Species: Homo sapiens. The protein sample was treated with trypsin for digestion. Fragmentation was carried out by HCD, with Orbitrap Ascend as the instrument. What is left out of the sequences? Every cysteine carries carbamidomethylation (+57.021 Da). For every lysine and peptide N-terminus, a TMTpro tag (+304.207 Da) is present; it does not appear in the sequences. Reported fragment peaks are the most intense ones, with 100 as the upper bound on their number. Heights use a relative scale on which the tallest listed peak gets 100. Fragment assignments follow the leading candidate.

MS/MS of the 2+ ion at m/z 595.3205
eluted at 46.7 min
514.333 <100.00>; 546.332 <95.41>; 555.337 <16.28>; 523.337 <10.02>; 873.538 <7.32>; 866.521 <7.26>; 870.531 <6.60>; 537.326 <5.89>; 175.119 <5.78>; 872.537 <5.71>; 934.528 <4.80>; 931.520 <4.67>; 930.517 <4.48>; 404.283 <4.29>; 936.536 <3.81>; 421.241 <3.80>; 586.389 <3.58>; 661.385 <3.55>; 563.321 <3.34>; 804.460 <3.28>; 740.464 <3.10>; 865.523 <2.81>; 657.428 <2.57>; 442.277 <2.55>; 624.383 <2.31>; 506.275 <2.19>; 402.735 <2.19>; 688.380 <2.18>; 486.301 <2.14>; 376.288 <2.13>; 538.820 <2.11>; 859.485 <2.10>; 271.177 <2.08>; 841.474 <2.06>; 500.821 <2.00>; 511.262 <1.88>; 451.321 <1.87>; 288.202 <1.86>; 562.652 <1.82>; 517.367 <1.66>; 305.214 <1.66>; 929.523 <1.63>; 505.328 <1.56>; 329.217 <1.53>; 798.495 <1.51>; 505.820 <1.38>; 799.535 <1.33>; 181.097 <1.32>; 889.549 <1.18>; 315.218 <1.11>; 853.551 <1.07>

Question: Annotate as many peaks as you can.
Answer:
y1 +R: 175.12
y2 +I: 288.20
y4 +AM(ox): 506.28
b1 +V: 404.28
b2 +L: 517.37
y2-NH3: 271.18
y4-CH4SO: 442.28
y6-H3PO4: 688.38
b3-H3PO4: 586.39
b4-H3PO4: 657.43
b5-H3PO4: 804.46
a1: 376.29
p-H3PO4++: 546.33
p-CH4SO++: 563.32
whole tag: 305.21

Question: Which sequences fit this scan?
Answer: VLS(ph)AM(ox)IR
Probability: 0.99
Could also be: n/a

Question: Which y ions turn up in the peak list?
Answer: y1, y2 and y4.

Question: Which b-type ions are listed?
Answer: b1 and b2.

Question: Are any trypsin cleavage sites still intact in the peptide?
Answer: No.